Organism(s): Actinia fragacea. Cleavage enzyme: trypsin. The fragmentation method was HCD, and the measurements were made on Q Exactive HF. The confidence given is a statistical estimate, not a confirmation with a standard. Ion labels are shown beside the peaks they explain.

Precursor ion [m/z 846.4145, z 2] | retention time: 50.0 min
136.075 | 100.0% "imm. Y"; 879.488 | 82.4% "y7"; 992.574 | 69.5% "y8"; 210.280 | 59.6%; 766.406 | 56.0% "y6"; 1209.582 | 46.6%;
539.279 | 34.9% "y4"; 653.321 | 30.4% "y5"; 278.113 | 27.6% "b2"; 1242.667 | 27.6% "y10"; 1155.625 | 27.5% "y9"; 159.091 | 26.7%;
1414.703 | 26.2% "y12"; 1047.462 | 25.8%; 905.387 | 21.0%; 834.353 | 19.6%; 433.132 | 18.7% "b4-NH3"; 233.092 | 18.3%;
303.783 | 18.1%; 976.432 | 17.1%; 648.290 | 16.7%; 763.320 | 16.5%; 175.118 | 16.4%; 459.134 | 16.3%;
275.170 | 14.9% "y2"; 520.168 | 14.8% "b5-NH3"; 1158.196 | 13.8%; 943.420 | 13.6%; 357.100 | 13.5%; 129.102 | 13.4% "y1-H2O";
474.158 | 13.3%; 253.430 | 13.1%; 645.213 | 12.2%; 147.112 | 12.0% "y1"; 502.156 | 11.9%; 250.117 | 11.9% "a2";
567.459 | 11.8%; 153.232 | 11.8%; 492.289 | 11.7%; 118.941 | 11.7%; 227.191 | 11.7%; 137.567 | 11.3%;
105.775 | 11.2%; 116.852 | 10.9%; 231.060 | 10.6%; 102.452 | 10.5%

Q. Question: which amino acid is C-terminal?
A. That is lysine (K).

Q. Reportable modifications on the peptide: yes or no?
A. None.

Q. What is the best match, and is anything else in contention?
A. YNGDSYIILNTYQK 0.99

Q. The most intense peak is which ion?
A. Assignment for m/z 136.075: imm. Y, i.e. the immonium ion of tyrosine.

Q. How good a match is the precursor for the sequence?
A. Theoretical m/z 846.4174; mass error -3.4 ppm.